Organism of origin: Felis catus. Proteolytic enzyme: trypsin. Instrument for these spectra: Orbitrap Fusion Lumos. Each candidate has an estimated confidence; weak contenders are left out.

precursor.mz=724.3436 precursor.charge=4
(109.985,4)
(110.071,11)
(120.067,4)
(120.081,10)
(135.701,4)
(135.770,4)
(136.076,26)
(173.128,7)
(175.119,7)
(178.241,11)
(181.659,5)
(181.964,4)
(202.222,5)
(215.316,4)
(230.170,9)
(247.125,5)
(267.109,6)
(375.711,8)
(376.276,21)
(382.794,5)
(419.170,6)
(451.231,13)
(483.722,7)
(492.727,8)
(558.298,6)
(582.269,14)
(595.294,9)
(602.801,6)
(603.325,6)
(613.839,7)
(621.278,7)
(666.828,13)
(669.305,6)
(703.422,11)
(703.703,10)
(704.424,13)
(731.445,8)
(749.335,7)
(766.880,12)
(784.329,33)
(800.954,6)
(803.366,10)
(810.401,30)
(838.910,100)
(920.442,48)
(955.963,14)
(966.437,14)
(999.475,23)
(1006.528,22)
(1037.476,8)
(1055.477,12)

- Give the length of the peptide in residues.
  The peptide has 26 residues.

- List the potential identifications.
  HEALMSDLSAYGSSIQALRDQAQSC(+57.02)R
Posterior probability: 99%

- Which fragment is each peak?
  y1: 175.12
y5: 621.28
y6: 749.34
y10^2: 602.80
y11^2: 666.83
y13^2: 766.88
y14^2: 810.40
y15^2: 838.91
y16^2: 920.44
y17^2: 955.96
y18^2: 999.48
b2: 267.11
b4: 451.23
b5: 582.27
b6: 669.31
b7: 784.33
b9^2: 492.73
b10: 1055.48
b9-H2O: 966.44
b9-H2O^2: 483.72
b10-H2O: 1037.48
imm. H: 110.07
imm. Y: 136.08